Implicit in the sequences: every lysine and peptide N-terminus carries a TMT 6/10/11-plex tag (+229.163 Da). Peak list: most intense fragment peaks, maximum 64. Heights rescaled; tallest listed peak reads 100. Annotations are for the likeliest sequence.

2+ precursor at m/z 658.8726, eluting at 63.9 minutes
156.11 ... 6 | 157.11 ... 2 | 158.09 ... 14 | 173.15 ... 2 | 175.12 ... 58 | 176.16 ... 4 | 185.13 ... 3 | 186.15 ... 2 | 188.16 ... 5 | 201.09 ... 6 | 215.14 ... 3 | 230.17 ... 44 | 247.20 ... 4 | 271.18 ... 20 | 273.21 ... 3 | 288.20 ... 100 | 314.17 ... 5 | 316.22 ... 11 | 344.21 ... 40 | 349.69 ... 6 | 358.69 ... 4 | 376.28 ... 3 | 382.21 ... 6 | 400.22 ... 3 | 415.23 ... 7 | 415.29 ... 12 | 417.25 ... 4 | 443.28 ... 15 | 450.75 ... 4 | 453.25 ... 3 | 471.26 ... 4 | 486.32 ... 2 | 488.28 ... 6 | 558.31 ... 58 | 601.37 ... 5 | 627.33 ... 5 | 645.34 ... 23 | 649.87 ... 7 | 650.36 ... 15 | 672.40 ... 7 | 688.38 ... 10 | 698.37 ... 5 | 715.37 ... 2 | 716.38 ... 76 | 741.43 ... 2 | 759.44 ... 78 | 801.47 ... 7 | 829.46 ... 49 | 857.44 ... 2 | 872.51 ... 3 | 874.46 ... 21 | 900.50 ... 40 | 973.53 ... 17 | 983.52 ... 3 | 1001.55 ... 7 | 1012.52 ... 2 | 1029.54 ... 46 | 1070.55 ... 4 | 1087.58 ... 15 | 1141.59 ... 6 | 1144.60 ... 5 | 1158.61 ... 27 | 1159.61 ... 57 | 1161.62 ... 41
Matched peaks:
ion	m/z
y1 +R	175.12
y2 +L	288.20
y3 +E	417.25
y4 +A	488.28
y5 +L	601.37
y6 +A	672.40
y7 +S	759.44
y8 +D	874.46
y9 +V	973.53
b1 +N	344.21
b2 +V	443.28
b3 +D	558.31
b4 +S	645.34
b5 +A	716.38
b6 +L	829.46
b7 +A	900.50
b8 +E	1029.54
y1-H2O	157.11
y1-NH3	158.09
y2-NH3	271.18
y3-NH3	400.22
y4-NH3	471.26
y7-H2O	741.43
y8-NH3	857.44
b4-H2O	627.33
b5-H2O	698.37
b8-NH3	1012.52
a1	316.22
a2	415.29
a5	688.38
a6	801.47
a7	872.51
a8	1001.55
precursor-H2O(2+)	649.87
precursor-NH3(2+)	650.36
internal AL	185.13
internal AE	201.09
internal LAE	314.17
tag ion	230.17
Top candidate: NVDSALAELR
Certainty: firm
Close rivals: n/a
Elemental formula: C53[13C]4H98N15[15N]O19; Monoisotopic mass: 1315.7299 Da; Precursor mass error: +0.6 ppm; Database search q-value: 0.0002; Source protein: Dehydrogenase/reductase 4 (Dhrs4, Q9VRJ4); Neutral mass: 1315.731 Da

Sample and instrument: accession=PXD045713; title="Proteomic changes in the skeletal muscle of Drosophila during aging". Taxon: Drosophila melanogaster. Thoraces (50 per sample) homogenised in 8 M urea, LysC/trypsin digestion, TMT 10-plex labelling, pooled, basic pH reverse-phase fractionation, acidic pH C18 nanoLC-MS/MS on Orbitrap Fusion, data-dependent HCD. Peptides were generated by digestion with trypsin. Instrument used: Orbitrap Fusion. Fragmentation used: HCD.